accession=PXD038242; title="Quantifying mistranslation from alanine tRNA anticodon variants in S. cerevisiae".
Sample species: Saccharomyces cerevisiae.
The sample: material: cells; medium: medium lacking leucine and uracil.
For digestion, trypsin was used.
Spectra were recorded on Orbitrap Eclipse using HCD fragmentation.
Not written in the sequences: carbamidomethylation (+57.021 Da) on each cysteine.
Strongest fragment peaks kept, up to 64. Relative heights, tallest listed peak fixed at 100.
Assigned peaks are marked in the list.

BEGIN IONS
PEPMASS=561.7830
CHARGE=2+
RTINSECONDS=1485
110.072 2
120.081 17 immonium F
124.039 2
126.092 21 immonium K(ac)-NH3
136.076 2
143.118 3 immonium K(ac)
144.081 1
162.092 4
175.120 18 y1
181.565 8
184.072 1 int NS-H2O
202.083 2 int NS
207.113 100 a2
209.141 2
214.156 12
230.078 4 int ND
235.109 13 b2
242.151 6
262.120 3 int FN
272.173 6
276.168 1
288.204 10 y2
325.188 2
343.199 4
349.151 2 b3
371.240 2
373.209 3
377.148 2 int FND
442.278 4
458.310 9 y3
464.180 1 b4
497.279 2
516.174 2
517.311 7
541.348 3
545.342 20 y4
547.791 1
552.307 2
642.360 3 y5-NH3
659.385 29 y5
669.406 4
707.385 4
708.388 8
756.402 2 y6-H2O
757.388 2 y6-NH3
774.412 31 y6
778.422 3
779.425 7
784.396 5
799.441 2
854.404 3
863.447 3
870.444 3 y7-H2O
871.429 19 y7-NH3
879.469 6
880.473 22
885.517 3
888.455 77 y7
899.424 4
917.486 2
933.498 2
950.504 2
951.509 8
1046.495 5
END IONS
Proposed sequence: SFNDNSK[+42.0106]IR - very high, 99%
PTMs: acetylation on K7 | Molecular formula: C47H75N15O17 | Monoisotopic mass: 1121.5465 Da | Precursor error: +4.4 ppm | Intensity explained: 70% | Organism: Saccharomyces cerevisiae | Stretches of unproven order: S1-F2